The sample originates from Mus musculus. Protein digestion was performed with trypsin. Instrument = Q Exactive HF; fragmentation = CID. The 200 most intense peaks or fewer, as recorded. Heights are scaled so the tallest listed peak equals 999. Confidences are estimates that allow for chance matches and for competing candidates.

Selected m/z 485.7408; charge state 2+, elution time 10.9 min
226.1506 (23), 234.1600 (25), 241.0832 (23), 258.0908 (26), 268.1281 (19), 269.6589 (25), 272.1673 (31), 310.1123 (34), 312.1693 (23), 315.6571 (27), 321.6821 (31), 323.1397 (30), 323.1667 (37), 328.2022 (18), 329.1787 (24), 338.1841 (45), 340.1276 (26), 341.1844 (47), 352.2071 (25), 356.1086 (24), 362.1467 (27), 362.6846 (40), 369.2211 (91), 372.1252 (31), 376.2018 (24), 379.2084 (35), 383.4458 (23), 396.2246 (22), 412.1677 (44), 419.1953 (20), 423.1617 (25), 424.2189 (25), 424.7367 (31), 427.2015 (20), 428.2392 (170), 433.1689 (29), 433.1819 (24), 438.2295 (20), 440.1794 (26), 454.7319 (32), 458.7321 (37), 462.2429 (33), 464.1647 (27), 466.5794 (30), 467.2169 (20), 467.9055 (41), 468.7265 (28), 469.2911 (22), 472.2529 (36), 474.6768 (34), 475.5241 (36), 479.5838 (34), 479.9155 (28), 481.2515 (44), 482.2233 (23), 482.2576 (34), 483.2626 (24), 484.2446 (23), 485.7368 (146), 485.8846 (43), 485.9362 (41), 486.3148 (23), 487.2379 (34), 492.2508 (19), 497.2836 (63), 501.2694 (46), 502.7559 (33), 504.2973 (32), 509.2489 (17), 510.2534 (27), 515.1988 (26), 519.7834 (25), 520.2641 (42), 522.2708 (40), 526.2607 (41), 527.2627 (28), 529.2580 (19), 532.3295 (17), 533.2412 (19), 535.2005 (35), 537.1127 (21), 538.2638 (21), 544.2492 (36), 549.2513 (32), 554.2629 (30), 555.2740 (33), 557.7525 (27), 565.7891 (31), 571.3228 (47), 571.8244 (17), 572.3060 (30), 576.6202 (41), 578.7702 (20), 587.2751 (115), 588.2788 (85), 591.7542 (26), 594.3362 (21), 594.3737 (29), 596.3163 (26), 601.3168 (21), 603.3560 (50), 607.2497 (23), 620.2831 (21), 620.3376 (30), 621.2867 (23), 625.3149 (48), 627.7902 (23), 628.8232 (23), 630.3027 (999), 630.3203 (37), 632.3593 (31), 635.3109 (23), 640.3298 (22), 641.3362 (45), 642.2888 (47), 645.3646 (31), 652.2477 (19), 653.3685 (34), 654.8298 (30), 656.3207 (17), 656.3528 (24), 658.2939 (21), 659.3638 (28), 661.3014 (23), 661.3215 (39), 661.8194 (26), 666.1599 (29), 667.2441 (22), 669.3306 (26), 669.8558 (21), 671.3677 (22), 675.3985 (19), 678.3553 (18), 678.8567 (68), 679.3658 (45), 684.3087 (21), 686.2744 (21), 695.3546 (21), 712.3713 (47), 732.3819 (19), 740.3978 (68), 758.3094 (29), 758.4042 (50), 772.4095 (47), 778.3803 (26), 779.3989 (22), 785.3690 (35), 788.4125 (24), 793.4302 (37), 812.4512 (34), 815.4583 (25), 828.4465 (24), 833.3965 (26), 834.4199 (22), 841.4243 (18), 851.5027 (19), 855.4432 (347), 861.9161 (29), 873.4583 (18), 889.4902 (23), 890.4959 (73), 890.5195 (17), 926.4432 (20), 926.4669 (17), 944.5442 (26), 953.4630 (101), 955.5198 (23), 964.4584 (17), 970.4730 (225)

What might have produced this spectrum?
DPKPC(cam)TPR
Estimated confidence: 0.85

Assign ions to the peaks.
y(5) at 630.3027; y(7) at 855.4432; y(6)-H2O at 740.3978; y(6) at 758.4042; b(3) at 341.1844; b(3)-H2O at 323.1667; internal-KPC(cam)T at 487.2379; y(2) at 272.1673; y(5) 2+ at 315.6571; b(4) at 438.2295; y(4) at 533.2412

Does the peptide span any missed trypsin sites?
No.